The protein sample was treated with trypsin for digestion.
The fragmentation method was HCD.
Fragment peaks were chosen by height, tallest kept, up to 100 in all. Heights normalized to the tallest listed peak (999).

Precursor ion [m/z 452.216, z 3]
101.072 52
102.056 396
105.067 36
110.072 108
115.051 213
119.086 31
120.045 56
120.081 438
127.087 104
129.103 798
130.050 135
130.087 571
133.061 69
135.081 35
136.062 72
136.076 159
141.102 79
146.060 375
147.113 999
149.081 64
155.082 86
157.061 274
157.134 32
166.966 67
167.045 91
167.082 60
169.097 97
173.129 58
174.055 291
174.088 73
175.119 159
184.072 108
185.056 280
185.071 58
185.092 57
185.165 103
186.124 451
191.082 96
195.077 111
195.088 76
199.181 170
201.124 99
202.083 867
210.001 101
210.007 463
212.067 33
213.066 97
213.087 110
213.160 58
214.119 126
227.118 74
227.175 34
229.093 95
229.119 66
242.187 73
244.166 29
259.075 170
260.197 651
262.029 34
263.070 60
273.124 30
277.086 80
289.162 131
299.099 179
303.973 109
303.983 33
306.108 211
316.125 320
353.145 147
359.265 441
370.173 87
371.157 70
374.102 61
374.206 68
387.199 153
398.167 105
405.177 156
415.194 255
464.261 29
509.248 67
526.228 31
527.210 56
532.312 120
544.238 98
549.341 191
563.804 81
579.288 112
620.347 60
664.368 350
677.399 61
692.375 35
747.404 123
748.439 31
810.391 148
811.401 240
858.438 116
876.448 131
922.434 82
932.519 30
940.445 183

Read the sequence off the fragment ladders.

The precursor has m/z 452.216 and charge 3+, which gives a neutral mass of 1353.626 Da.

Starting from water plus a proton (19.018), the y series reads from the C-terminus:
y1 147.113: +128.095 = K
y2 260.197: +113.084 = L/I
y3 359.265: +99.068 = V
y4 549.341: +190.076 = W(+3.99)
y5 664.368: +115.027 = D
y6 811.401: +147.033 = M(+15.99)
y7 940.445: +129.044 = E
The last y ion falls 414.19 short of MH+, which corresponds to a gap, left open

The b ladder begins at 1.007 (a proton) and is read from the N-terminus:
b2 202.083: +201.076 = a mass that would fit N + S
b3 316.125: +114.042 = N
b4 415.194: +99.069 = V
b5 544.238: +129.044 = E

Partial sequence: [gap 201.076]NVEM(+15.99)DW(+3.99)VLK. Mass does not tell L from I, so L stands for either.

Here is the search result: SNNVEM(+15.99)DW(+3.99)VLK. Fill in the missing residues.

201.076 = SN (calculated 201.075)
Total: 1353.623 Da calculated, 1353.626 Da from the precursor.

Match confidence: 90%
Assigned peaks:
102.056	imm. E
129.103	y(1)-18
130.087	y(1)-17
147.113	y(1)
174.088	a(2)
184.072	b(2)-18
185.056	b(2)-17
202.083	b(2)
242.187	y(2)-18
260.197	y(2)
299.099	b(3)-17
316.125	b(3)
359.265	y(3)
387.199	a(4)
398.167	b(4)-17
405.177	int. DW(+3.99)V
415.194	b(4)
526.228	b(5)-18
527.210	b(5)-17
532.312	y(4)-17
544.238	b(5)
549.341	y(4)
664.368	y(5)
747.404	y(6)-64
811.401	y(6)
876.448	y(7)-64
922.434	y(7)-18
940.445	y(7)